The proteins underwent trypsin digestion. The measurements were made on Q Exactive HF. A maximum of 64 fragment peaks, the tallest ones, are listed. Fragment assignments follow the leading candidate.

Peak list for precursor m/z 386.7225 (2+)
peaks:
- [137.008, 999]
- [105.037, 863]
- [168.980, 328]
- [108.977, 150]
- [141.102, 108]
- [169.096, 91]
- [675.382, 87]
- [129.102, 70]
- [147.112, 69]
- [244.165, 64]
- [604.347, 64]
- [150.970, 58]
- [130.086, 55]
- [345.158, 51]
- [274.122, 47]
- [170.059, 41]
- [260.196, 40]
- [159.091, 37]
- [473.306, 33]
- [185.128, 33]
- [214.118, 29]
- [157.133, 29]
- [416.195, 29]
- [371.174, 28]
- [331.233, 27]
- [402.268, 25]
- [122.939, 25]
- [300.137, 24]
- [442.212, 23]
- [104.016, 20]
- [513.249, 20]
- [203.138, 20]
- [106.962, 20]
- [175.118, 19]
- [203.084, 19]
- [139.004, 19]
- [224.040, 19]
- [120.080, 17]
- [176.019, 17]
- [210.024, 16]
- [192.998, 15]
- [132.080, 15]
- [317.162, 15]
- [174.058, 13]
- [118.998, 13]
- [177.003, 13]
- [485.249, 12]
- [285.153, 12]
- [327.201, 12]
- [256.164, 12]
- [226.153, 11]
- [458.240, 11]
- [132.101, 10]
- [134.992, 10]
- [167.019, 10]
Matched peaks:
129.102 y1-H2O
130.086 y1-NH3
141.102 a2
147.112 y1
169.096 b2
260.196 y2
300.137 b3
331.233 y3
371.174 b4
402.268 y4
442.212 b5
473.306 y5
485.249 a6
513.249 b6
604.347 y6
675.382 y7
Putative IDs:
  PAMAAALK [99%]
Mods: none
Chemical formula: C34H61N9O9S
Calculated monoisotopic mass: 771.4313 Da
Bond coverage: 7 of 7
Precursor neutral mass: 771.430 Da
Stretches of unproven order: none